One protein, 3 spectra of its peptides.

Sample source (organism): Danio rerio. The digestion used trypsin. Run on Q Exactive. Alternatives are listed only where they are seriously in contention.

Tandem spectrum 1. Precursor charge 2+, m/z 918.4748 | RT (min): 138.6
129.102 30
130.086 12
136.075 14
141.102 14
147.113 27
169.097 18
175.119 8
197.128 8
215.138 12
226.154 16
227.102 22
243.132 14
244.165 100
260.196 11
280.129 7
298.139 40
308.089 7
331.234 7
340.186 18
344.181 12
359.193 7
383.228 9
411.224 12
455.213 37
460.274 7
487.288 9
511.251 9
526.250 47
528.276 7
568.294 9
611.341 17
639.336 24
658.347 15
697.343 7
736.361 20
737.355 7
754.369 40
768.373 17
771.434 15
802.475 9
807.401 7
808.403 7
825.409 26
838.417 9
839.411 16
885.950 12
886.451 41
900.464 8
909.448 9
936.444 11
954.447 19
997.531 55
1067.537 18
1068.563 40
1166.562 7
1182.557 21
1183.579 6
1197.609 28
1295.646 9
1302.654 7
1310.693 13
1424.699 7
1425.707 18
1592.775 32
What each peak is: {"147.113": "y1", "244.165": "y2", "359.193": "y3", "487.288": "y4", "771.434": "y7", "997.531": "y9", "1068.563": "y10", "1197.609": "y11", "1310.693": "y12", "1425.707": "y13", "169.097": "b2", "298.139": "b3", "411.224": "b4", "526.250": "b5", "639.336": "b6", "768.373": "b7", "839.411": "b8", "1592.775": "b15", "129.102": "y1-H2O", "130.086": "y1-NH3", "226.154": "y2-H2O", "280.129": "b3-H2O", "141.102": "a2", "383.228": "a4", "611.341": "a6", "215.138": "EL-CO internal", "227.102": "PE internal", "243.132": "EL internal", "340.186": "PEL internal", "455.213": "PELD internal", "511.251": "PEGNI internal", "568.294": "PELDI internal", "697.343": "PELDIE internal"}
Putative IDs: {"APELDIEAPEGNIKDPK": "almost certain, 99%"}

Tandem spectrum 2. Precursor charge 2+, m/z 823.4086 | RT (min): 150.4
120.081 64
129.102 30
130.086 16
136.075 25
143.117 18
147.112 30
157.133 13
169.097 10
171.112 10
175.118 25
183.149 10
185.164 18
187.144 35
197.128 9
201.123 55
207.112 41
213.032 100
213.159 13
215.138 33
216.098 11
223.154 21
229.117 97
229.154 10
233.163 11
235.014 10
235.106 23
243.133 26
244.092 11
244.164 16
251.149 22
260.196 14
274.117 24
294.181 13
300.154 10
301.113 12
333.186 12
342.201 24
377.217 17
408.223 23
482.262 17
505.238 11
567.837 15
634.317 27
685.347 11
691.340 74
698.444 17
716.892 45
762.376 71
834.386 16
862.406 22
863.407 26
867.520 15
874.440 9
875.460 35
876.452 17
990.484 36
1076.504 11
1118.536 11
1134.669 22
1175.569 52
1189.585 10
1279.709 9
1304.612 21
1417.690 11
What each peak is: {"147.112": "y1", "294.181": "y2", "408.223": "y4", "634.317": "y6", "691.340": "y7", "762.376": "y8", "875.460": "y9", "990.484": "y10", "1118.536": "y11", "1175.569": "y12", "1304.612": "y13", "1417.690": "y14", "229.117": "b2", "342.201": "b3", "129.102": "y1-H2O", "130.086": "y1-NH3", "201.123": "a2", "215.138": "EL-CO internal", "216.098": "QD-CO internal", "243.133": "EL internal", "244.092": "QD internal", "300.154": "LEG internal", "301.113": "GQD internal", "120.081": "F immonium"}
Putative IDs: {"VELEGQDIAGPEGGFK": "almost certain, 99%"}

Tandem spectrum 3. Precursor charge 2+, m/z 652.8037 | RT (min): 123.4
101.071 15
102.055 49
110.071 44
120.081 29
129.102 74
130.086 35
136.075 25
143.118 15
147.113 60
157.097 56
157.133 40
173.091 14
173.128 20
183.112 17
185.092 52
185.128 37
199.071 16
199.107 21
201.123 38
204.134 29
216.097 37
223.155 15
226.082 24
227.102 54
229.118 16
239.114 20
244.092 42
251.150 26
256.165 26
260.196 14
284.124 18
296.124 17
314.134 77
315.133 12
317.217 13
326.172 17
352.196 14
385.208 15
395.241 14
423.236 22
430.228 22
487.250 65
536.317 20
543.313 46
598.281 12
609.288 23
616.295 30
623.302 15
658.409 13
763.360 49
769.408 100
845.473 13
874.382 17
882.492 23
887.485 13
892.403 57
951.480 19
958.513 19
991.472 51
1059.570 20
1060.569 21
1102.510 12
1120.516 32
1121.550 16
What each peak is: {"147.113": "y1", "204.134": "y2", "430.228": "y4", "487.250": "y5", "616.295": "y6", "763.360": "y7", "892.403": "y8", "991.472": "y9", "1120.516": "y10", "609.288": "y11^2+", "185.092": "b2", "314.134": "b3", "129.102": "y1-H2O", "130.086": "y1-NH3", "598.281": "y6-H2O", "1102.510": "y10-H2O", "296.124": "b3-H2O", "157.097": "a2", "284.124": "EGP internal", "326.172": "PEV internal", "102.055": "E immonium", "120.081": "F immonium"}
Putative IDs: {"SPEVEFEGPEGK": "almost certain, 99%"}
Apparently also in the isolation window: IATHLPEPEGLK [z=2] - b2 185.128, y2 260.196, y3 317.217, b4 423.236, b5 536.317, y5 543.313, y7 769.408, y8 882.492

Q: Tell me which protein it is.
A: AHNAK nucleoprotein (ahnak, F1QZ50).